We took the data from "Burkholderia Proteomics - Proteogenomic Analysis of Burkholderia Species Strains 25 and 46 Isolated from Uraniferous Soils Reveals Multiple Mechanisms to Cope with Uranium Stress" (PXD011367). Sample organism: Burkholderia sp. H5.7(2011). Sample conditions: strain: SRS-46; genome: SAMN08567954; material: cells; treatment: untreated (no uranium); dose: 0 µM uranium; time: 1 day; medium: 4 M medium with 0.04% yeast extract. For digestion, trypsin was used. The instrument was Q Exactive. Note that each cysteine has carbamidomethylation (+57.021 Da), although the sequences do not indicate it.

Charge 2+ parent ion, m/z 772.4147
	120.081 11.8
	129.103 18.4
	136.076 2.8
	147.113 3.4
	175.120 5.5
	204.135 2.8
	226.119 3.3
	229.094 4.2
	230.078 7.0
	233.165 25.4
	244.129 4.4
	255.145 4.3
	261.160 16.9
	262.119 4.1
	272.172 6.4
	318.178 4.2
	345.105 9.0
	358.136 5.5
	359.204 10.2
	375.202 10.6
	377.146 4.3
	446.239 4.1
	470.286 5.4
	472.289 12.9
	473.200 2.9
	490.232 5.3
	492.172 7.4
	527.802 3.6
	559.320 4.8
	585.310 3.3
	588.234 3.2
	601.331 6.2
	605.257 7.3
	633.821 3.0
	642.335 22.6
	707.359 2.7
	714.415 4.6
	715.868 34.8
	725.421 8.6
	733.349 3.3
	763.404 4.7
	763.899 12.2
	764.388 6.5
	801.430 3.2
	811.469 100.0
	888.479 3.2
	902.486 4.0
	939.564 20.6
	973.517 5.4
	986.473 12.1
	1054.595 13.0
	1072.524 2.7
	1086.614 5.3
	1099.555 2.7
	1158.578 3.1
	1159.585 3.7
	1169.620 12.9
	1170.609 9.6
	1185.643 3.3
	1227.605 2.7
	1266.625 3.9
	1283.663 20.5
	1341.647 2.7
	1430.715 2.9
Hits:
#1 IFNDDKPLELSPR: 99%
PTMs: none
Monoisotopic mass: 1542.8042 Da
Intensity explained: 77%
Cleavages seen: 12 of 12
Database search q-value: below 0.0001
From protein: DNA-binding response regulator (basR_6, A0A081V8M4)
Precursor neutral mass: 1542.815 Da
Order taken from the database: none
Ions assigned:
811.47	y(7)
715.87	y(12)(2+)
233.17	a(2)
642.34	y(11)(2+)
939.56	y(8)
1283.66	y(11)
261.16	b(2)
1054.60	y(9)
472.29	y(4)
1169.62	y(10)
763.90	p-NH3(2+)
120.08	imm(F)
375.20	b(3)
359.20	y(3)
345.11	NDD internal
492.17	FNDD internal
605.26	b(5)
230.08	ND internal
272.17	y(2)
601.33	y(5)
175.12	y(1)
470.29	y(8)(2+)
490.23	b(4)
763.40	p-H2O(2+)
714.42	y(6)
244.13	DK internal
255.15	y(2)-NH3
377.15	FND internal
262.12	FN internal
1266.63	y(11)-NH3
527.80	y(9)(2+)
585.31	y(10)(2+)
733.35	b(6)
588.23	b(5)-NH3
633.82	y(11)-NH3(2+)
473.20	b(4)-NH3
707.36	y(12)-NH3(2+)
1072.52	b(9)
Probably mixed in: RGIVQGMEDIAGGGGK/2 at m/z 772.90, with y(1) 147.11, y(2) 204.14, y(4) 318.18, y(6) 446.24, y(7) 559.32, b(9) 986.47, b(10) 1099.56